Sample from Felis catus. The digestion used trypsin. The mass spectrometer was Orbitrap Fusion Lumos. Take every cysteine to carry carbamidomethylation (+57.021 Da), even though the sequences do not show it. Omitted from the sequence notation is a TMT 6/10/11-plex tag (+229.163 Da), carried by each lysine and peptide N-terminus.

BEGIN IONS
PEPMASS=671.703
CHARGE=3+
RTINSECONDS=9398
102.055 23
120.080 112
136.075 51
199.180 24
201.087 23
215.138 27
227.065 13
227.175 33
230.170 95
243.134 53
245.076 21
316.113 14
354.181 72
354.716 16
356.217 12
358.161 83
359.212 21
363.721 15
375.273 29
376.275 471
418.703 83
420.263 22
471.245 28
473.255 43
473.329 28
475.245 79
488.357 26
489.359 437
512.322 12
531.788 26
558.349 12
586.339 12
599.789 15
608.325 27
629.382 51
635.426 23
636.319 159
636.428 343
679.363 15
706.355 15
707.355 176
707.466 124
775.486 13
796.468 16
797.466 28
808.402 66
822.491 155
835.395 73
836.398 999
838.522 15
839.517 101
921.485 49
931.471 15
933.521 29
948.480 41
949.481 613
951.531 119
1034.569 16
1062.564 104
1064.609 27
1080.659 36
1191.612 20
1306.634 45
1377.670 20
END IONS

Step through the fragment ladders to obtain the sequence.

The precursor m/z of 671.703 at charge 3+ translates to a neutral mass of 2012.087 Da.

y series, read from the C-terminus, beginning at water plus a proton (19.018):
y1 376.275: +357.257 = K(+229.16)
y2 489.359: +113.084 = L/I
y3 636.428: +147.069 = F
y4 707.466: +71.038 = A
y5 822.491: +115.025 = D
y6 951.531: +129.040 = E
y7 1064.609: +113.078 = L/I
Going from the last y ion to the whole peptide (MH+): 948.49 = residues not identified by this step

In the b series, reading runs from the N-terminus and begins at a proton (1.007):
b1 359.212: +358.205 = E with the terminal +229.16
b2 473.255: +114.043 = N
b3 636.319: +163.064 = Y
b4 707.355: +71.036 = A
b5 836.398: +129.043 = E
b6 949.481: +113.083 = L/I
b7 1062.564: +113.083 = L/I
b8 1191.612: +129.048 = E
b9 1306.634: +115.022 = D
b10 1377.670: +71.036 = A
Beyond the last b ion, up to the whole peptide (MH+, less water): 617.41 = residues not identified by this step

Record: peptide ENYAELLEDAFLK, matched; mass 2012.087 Da, calculated. Note that the steps do not separate L from I.

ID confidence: 99%
Assignments:
| m/z | ion |
|---|---|
| 376.275 | y1 |
| 489.359 | y2 |
| 636.428 | y3 |
| 707.466 | y4 |
| 822.491 | y5 |
| 951.531 | y6 |
| 1064.609 | y7 |
| 359.212 | b1 |
| 473.255 | b2 |
| 636.319 | b3 |
| 707.355 | b4 |
| 836.398 | b5 |
| 949.481 | b6 |
| 1062.564 | b7 |
| 1191.612 | b8 |
| 1306.634 | b9 |
| 1377.670 | b10 |
| 933.521 | y6-H2O |
| 931.471 | b6-H2O |
| 608.325 | a3 |
| 679.363 | a4 |
| 808.402 | a5 |
| 921.485 | a6 |
| 1034.569 | a7 |
| 199.180 | int(LL-CO) |
| 201.087 | int(AE) |
| 215.138 | int(EL-CO) |
| 227.065 | int(ED-H2O) |
| 227.175 | int(LL) |
| 243.134 | int(EL) |
| 245.076 | int(ED) |
| 316.113 | int(EDA) |
| 356.217 | int(ELL) |
| 358.161 | int(LED) |
| 471.245 | int(LLED) |
| 102.055 | immonium E |
| 120.080 | immonium F |
| 136.075 | immonium Y |
| 230.170 | tag ion |